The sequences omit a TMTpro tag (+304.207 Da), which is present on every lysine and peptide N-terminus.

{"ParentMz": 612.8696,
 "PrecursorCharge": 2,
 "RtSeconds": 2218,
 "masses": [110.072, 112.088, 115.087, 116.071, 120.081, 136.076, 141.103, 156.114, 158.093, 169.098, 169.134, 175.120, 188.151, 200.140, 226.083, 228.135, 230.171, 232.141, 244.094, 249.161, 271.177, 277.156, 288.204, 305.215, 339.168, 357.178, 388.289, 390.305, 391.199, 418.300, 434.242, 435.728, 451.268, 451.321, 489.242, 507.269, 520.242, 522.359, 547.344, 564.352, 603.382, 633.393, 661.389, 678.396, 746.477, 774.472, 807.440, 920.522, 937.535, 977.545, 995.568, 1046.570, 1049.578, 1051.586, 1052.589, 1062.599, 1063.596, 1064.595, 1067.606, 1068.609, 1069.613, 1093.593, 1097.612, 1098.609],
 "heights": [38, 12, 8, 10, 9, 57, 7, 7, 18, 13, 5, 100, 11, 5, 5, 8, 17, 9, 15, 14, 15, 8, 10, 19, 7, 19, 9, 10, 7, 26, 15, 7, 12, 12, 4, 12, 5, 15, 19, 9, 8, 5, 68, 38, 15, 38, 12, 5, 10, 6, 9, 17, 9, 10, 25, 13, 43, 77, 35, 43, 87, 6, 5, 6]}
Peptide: IENIYLR (90%); IENIYIR (5%)
Leucine and isoleucine cannot be told apart here.
Modifications: only the fixed ones; Formula: C50[13C]7H94N12[15N]2O15; Precursor mass error: +3.9 ppm; Matched intensity: 46%; Bonds covered: 6 of 6; Order not shown by the fragments: none
Fragment assignments (first sequence): {"175.120": "y(1)", "288.204": "y(2)", "451.268": "y(3)", "564.352": "y(4)", "678.396": "y(5)", "807.440": "y(6)", "418.300": "b(1)", "547.344": "b(2)", "661.389": "b(3)", "774.472": "b(4)", "937.535": "b(5)", "158.093": "y(1)-NH3", "271.177": "y(2)-NH3", "434.242": "y(3)-NH3", "390.305": "a(1)", "633.393": "a(3)", "746.477": "a(4)", "339.168": "internal ENI-H2O", "357.178": "internal ENI", "391.199": "internal NIY", "520.242": "internal ENIY", "112.088": "imm R-NH3", "136.076": "imm Y", "305.215": "whole tag"}

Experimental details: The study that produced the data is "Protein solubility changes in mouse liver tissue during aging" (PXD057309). Species: Mus musculus. Experimental condition: run type: fraction series; material: liver; fraction: 48. The digest was prepared with trypsin. Fragment spectra were generated by HCD and measured on Orbitrap Exploris 480.